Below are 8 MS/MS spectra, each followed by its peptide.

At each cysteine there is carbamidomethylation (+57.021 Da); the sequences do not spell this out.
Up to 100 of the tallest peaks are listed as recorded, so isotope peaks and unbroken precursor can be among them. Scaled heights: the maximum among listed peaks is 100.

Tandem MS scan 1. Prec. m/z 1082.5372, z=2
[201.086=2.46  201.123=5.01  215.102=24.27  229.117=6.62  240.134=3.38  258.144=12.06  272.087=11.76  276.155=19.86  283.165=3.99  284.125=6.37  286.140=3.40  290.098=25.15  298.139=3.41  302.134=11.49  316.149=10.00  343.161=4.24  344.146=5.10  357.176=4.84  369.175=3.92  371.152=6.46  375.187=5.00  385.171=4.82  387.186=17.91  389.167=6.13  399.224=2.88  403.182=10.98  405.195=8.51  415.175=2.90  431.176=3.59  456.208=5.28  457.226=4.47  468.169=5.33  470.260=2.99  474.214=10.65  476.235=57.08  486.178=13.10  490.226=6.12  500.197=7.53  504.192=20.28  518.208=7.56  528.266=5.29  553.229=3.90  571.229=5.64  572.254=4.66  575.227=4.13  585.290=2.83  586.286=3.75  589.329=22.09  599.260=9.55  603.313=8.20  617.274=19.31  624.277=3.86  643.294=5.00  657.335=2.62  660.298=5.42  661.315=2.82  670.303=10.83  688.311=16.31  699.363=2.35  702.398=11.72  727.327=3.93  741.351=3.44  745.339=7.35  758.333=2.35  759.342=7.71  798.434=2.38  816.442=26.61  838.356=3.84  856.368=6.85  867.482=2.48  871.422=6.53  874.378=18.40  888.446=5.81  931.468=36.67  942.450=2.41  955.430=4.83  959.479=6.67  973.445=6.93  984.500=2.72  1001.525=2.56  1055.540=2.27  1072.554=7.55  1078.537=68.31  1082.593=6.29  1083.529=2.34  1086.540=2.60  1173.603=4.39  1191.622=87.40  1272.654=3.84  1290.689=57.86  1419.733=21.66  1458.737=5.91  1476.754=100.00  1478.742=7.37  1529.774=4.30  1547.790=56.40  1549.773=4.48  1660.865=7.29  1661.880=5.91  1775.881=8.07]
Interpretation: DVSSDLAGEVLFDNLIAEEK
Estimated probability: 0.99
Could also be: none
Annotated peaks:
1476.754  y(13)
1191.622  y(10)
1078.537  y(9)
1290.689  y(11)
476.235  y(4)
1547.790  y(14)
931.468  y(8)
816.442  y(7)
290.098  SSD internal
215.102  b(2)
1419.733  y(12)
504.192  b(5)
276.155  y(2)
617.274  b(6)
874.378  b(9)
387.186  y(3)-H2O
688.311  b(7)
486.178  b(5)-H2O
258.144  y(2)-H2O
272.087  SSD-H2O internal
702.398  y(6)
302.134  b(3)
403.182  SSDL internal
670.303  b(7)-H2O
316.149  SDL internal
599.260  b(6)-H2O
405.195  y(3)
1775.881  y(16)
745.339  b(8)
1660.865  y(15)
973.445  b(10)
856.368  b(9)-H2O
229.117  DL internal
371.152  b(4)-H2O
284.125  b(3)-H2O
389.167  b(4)
490.226  LFDN internal
1661.880  y(15) isotope
1458.737  y(13)-H2O
888.446  y(16)++
201.123  DL-CO internal
357.176  DLAG internal
955.430  b(10)-H2O
1173.603  y(10)-H2O
1529.774  y(14)-H2O
343.161  DNL internal
727.327  b(8)-H2O
298.139  SDL-H2O internal
286.140  GEV internal
399.224  GEVL internal
1086.540  b(11)
201.086  AE internal
798.434  y(7)-H2O

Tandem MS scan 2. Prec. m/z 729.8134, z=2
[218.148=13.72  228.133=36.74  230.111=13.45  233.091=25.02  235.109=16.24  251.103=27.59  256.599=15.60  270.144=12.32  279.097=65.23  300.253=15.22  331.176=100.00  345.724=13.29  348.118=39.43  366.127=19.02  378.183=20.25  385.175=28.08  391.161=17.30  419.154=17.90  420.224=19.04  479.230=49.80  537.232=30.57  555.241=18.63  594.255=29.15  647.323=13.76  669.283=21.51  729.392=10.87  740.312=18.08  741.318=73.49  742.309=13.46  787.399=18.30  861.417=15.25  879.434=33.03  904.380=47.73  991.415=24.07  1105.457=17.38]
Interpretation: [Gln->pyro-Glu]-QEINSYFDTCAK
Estimated probability: 0.99
Could also be: none
Annotated peaks:
741.318  y(6)
479.230  y(4)
904.380  y(7)
537.232  b(5)-H2O
594.255  y(5)
991.415  y(8)
378.183  y(3)
555.241  b(5)
1105.457  y(9)
218.148  y(2)

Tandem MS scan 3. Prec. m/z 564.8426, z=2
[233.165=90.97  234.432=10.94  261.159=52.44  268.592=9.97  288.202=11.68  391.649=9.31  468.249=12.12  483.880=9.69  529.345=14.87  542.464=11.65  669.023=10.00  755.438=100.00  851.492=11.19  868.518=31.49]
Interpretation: FILPEQIIR
Estimated probability: 0.99
Could also be: none
Annotated peaks:
755.438  y(6)
233.165  a(2)
261.159  b(2)
868.518  y(7)
529.345  y(4)
288.202  y(2)
851.492  y(7)-NH3

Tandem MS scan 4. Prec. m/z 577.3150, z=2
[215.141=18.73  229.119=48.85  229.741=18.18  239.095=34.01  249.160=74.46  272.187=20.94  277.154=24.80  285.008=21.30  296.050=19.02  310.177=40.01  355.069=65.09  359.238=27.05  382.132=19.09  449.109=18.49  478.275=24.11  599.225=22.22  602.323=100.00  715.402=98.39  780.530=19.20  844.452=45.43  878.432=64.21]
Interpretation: [Gln->pyro-Glu]-QVVEINEALR
Estimated probability: 0.90
Could also be: none
Annotated peaks:
602.323  y(5)
715.402  y(6)
844.452  y(7)
310.177  b(3)
359.238  y(3)

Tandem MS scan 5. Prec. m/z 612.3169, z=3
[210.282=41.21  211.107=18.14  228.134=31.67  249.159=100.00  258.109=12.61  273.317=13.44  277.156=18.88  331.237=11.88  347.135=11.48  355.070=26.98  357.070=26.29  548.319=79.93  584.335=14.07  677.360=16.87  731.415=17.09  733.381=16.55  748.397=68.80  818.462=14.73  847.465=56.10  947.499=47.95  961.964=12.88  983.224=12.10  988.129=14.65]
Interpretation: VQTAIAM[Oxidation]QEVAEPYIR
Estimated probability: 0.90
Could also be: none
Annotated peaks:
249.159  YI-CO internal
548.319  y(4)
748.397  y(6)
847.465  y(7)
228.134  b(2)
277.156  YI internal
211.107  b(2)-NH3
677.360  y(5)
584.335  b(6)
258.109  QE internal
347.135  AM[Oxidation]Q internal

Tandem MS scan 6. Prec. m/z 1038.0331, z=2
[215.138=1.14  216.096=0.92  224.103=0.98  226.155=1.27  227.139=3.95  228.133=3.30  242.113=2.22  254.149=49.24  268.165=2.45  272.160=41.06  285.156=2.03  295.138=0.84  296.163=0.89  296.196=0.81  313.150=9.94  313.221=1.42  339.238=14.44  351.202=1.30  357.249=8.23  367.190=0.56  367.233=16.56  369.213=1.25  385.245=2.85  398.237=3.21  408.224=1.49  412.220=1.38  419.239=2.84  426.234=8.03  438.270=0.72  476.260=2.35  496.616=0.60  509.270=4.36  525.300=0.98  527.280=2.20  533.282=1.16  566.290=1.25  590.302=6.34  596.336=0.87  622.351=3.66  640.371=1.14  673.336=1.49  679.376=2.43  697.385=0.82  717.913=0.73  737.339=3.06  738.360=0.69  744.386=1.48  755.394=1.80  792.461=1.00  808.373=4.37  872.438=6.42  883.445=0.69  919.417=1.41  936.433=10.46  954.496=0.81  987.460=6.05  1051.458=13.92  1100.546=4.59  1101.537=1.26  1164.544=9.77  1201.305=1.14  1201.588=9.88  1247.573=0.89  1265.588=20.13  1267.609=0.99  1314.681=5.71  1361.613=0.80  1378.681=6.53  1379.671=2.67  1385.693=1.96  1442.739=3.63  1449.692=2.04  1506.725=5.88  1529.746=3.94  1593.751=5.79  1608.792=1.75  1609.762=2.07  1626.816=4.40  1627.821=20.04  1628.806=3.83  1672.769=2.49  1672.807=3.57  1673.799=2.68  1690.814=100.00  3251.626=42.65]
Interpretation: VATIPSGALTLDQAM[Oxidation]GGGFPR
Estimated probability: 0.99
Could also be: none
Annotated peaks:
1690.814  y(17)
254.149  b(3)-H2O
272.160  b(3)
1265.588  y(12)
367.233  b(4)-H2O
1051.458  y(10)
936.433  y(9)
313.150  PSGA internal
1201.588  y(12)-CH4SO
1164.544  y(11)
357.249  a(4)
426.234  PSGAL internal
1378.681  y(13)
872.438  y(9)-CH4SO
590.302  y(6)
987.460  y(10)-CH4SO
1506.725  y(15)
1593.751  y(16)
1314.681  y(13)-CH4SO
1100.546  y(11)-CH4SO
1626.816  y(17)-CH4SO
808.373  y(8)
1442.739  y(15)-CH4SO
1672.807  y(17)-H2O
737.339  y(7)
385.245  b(4)
419.239  y(3)
1673.799  y(17)-H2O isotope
679.376  b(8)-H2O
476.260  y(4)
242.113  PSG internal
527.280  PSGALT internal
673.336  y(7)-CH4SO
533.282  y(5)
215.138  TI internal
792.461  b(9)-H2O
224.103  PSG-H2O internal
216.096  SGA internal
1247.573  y(12)-H2O
697.385  b(8)

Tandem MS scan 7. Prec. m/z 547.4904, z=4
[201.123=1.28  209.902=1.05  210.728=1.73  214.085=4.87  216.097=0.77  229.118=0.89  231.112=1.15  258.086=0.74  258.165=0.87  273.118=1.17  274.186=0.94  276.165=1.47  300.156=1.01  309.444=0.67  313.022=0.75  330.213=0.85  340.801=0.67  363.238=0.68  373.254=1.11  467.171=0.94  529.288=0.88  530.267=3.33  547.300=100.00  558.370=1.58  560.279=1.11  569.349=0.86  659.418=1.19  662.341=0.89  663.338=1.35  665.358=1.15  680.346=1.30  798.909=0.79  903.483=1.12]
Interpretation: FM[Oxidation]CPCHGSQYDETGKVVR
Estimated probability: 0.90
Could also be: none
Annotated peaks:
558.370  y(5)
659.418  y(6)
231.112  b(2)-CH4SO
903.483  y(8)
373.254  y(3)
274.186  y(2)
330.213  y(6)++

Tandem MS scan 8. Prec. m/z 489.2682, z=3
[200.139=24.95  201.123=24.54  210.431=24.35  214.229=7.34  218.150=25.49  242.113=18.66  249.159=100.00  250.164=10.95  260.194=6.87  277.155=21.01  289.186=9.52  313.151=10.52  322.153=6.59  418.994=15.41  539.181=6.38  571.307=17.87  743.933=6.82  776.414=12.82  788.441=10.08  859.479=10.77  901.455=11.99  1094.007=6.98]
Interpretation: YLASTAAKEELAKA
Estimated probability: 0.90
Could also be: none
Annotated peaks:
249.159  a(2)
218.150  y(2)
200.139  y(2)-H2O
201.123  y(2)-NH3
277.155  b(2)
250.164  a(2) isotope
859.479  y(8)
788.441  y(7)
289.186  y(3)

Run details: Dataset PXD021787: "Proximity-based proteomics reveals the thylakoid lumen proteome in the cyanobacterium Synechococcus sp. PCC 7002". Species listed for the study: Synechococcus sp. and Picosynechococcus sp. PCC 7002. The sample was digested using trypsin. Recorded on Q Exactive HF-X. Where isotope peaks gave a fragment's charge, it was converted to its singly charged m/z.